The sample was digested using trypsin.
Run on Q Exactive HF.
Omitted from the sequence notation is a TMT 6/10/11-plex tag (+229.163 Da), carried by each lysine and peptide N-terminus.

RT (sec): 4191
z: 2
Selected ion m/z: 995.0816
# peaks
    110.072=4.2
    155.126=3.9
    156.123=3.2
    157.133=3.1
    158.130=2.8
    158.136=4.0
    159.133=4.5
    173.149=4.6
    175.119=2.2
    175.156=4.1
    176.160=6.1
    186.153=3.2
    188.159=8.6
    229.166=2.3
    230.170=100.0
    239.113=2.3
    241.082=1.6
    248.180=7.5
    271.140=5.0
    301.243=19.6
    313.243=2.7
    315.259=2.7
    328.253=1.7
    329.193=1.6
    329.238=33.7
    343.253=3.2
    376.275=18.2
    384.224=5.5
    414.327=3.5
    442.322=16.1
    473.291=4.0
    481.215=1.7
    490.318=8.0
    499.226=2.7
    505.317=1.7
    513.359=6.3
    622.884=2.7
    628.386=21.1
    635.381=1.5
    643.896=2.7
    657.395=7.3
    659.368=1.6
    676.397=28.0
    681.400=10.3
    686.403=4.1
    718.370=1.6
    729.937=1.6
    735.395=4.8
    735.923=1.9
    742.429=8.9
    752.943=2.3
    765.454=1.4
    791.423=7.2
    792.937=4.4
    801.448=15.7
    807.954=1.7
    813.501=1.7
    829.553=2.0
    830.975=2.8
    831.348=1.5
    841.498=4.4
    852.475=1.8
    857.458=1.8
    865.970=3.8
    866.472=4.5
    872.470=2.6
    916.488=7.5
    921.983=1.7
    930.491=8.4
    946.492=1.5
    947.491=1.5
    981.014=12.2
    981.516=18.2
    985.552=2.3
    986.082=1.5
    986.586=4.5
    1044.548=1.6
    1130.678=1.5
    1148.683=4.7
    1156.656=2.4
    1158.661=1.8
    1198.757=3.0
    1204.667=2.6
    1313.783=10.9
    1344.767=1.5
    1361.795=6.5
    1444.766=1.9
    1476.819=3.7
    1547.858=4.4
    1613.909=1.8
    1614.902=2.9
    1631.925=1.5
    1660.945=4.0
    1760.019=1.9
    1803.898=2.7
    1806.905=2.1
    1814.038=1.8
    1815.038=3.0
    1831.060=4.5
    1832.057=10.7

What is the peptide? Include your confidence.
- VIADNVKDWNK | 99%

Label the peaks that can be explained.
mz,ion
230.170,tag ion
329.238,b1
676.397,y3
628.386,b4
301.243,a1
376.275,y1
442.322,b2
1313.783,b8
681.400,y7^2
742.429,b5
490.318,y2
657.395,b8^2
791.423,y4
1361.795,y7
513.359,b3
1148.683,y5
841.498,b6
1547.858,y9
686.403,int. DNVK
1660.945,y10
473.291,y2-NH3
1476.819,y8
414.327,a2
1198.757,b7
1614.902,b10 13C
830.975,y10^2
1613.909,b10
813.501,a6
659.368,y3-NH3
1344.767,y7-NH3
1130.678,y5-H2O
986.082,parent-H2O^2

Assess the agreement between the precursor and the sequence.
A theoretical m/z of 995.0904 puts the error at -8.9 ppm.